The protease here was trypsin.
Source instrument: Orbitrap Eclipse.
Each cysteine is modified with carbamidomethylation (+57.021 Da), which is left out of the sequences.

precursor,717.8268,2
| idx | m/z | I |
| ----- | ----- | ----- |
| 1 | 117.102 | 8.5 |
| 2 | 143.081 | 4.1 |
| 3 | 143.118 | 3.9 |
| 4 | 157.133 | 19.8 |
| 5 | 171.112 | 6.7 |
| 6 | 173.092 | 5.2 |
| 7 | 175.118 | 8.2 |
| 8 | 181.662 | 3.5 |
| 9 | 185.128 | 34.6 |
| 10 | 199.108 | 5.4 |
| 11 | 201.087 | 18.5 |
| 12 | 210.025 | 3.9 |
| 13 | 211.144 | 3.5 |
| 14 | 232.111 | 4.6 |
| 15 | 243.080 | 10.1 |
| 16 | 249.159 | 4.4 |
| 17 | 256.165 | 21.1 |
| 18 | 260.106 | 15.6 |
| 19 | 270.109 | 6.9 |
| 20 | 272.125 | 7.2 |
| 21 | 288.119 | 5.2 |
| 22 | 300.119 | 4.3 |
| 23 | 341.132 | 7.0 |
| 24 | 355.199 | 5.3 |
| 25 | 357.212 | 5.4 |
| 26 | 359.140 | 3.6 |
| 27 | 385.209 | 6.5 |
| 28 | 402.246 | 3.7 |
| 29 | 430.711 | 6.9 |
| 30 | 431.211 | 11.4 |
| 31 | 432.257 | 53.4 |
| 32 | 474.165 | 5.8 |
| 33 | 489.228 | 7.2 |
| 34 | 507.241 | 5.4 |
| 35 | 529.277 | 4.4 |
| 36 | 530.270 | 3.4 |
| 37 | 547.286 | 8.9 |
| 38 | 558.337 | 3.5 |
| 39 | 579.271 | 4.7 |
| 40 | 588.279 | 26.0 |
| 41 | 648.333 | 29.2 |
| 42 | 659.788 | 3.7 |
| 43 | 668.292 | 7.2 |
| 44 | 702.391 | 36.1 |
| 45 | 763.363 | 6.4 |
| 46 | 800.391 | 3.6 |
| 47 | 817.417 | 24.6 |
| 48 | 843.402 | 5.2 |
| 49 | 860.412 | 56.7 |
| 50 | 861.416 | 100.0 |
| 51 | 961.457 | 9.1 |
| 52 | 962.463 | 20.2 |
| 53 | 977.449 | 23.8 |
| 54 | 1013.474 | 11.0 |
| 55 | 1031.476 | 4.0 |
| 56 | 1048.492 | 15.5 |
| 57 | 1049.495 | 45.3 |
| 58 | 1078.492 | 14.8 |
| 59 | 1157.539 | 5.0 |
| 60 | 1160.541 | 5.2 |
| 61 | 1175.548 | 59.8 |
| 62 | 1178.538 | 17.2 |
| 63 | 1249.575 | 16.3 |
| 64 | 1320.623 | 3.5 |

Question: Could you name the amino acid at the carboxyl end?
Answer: R (arginine).

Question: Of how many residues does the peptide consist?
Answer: The peptide is 13 residues long.

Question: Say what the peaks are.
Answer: y1 175.118, a2 232.111, b2 260.106, int SGVI 357.212, int CPT 359.140, y3 402.246, int PTCN[Deamidated] 474.165, y9++ 489.228, y5 558.337, y11-H2O++ 579.271, y11++ 588.279, y12++ 668.292, y7 702.391, y8-NH3 800.391, y8 817.417, y9 977.449, y10 1078.492, y11-H2O 1157.539, y11 1175.548

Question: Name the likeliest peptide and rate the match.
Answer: VCPTCN[Deamidated]GSGVINR, 99%

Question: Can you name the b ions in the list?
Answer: b2.

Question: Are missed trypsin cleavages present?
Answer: Zero.

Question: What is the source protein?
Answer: Chaperone protein DnaJ 1 (dnaJ1, P9WNV9), residues 193 to 205.